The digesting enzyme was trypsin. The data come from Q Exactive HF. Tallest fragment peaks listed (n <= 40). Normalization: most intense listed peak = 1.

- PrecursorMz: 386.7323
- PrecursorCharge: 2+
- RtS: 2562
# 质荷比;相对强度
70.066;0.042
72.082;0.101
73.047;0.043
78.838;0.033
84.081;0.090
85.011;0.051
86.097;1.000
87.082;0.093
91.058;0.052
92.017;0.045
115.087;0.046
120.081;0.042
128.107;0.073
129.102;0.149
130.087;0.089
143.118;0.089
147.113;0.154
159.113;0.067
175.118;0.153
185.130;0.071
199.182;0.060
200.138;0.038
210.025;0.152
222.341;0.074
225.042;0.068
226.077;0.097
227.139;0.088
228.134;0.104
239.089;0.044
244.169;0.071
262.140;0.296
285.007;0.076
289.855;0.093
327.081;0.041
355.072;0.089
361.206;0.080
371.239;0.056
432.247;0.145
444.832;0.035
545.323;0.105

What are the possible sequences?
GGILAVDK
Posterior probability: 99%
Other contenders: none close

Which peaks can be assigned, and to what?
72.08,Imm-V
84.08,Imm-K-NH3
86.10,Imm-L/I
129.10,y1-H2O
130.09,y1-NH3
147.11,y1
185.13,internal-LA
200.14,a3
228.13,b3
262.14,y2
361.21,y3
432.25,y4
545.32,y5

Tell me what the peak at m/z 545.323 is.
For m/z 545.323, the assignment is y5: the last 5 residues (LAVDK), charge 1+.

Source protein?
Amino acid ABC transporter, amino acid-binding protein/permease protein (SP_0453, A0A0H2UNP9), residues 398 to 405.

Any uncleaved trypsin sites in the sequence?
There are none.